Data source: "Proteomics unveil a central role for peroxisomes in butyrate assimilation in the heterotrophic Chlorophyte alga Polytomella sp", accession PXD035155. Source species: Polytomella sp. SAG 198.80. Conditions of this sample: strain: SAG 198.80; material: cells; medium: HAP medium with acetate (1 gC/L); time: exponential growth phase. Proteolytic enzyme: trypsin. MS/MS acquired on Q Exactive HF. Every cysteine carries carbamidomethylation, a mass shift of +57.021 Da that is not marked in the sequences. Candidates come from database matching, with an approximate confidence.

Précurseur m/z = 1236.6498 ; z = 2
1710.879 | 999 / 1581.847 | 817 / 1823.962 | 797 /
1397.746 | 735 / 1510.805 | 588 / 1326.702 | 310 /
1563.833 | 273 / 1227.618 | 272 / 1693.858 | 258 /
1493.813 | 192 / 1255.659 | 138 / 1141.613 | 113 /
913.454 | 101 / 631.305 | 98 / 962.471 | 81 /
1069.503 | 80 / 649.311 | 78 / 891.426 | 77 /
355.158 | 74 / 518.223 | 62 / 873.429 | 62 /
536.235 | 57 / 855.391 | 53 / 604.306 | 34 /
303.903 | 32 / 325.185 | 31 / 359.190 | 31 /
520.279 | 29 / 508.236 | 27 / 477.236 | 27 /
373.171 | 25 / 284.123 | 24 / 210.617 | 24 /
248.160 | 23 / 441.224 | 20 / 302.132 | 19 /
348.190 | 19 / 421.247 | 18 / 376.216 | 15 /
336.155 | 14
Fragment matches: 248.160: y(2); 284.123: b(3)-H2O; 302.132: b(3); 336.155: internal TAY; 348.190: internal AYL; 355.158: b(4)-H2O; 359.190: y(3)-NH3; 373.171: b(4); 376.216: y(3); 508.236: a(5); 518.223: b(5)-H2O; 536.235: b(5); 631.305: b(6)-H2O; 649.311: b(6); 873.429: b(8)-H2O; 891.426: b(8); 962.471: b(9); 1141.613: y(10); 1227.618: prec-H2O 2+; 1255.659: y(11); 1326.702: y(12); 1397.746: y(13); 1493.813: y(14)-NH3; 1510.805: y(14); 1563.833: y(15)-H2O; 1581.847: y(15); 1693.858: y(16)-NH3; 1710.879: y(16); 1823.962: y(17)
Suggested sequence: EATAYLLEALAANRPEQAALQTK - near certain
Modifications: none | Matched intensity: 93% | Bonds covered: 13 of 22 | Observed mass: 2471.285 Da